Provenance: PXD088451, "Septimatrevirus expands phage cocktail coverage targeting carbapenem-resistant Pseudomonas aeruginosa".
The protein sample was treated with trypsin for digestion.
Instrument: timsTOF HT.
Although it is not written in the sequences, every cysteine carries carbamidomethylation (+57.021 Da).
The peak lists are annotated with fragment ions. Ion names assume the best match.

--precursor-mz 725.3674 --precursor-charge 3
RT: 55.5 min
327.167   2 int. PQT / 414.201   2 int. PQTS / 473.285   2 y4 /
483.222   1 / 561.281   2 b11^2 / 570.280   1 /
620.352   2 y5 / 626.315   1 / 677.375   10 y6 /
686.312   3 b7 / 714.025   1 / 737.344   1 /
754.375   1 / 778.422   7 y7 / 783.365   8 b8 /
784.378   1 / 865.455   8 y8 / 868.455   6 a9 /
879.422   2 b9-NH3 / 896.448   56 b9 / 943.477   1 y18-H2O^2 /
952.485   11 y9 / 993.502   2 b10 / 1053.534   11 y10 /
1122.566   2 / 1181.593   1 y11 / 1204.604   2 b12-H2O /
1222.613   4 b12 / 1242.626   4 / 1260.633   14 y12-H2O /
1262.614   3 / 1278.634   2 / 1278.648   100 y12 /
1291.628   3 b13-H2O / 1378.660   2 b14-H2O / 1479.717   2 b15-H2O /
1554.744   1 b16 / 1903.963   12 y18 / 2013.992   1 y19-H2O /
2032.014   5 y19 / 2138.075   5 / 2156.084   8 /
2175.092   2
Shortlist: {"AAQGDKDPIPQTSSTGFANLR": "almost certain"}
Precursor mass error: +1.8 ppm; Share of listed intensity explained: 89%; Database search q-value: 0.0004; Protein: Tail fiber protein (A0A6M4B7C7); Measured neutral mass: 2173.080 Da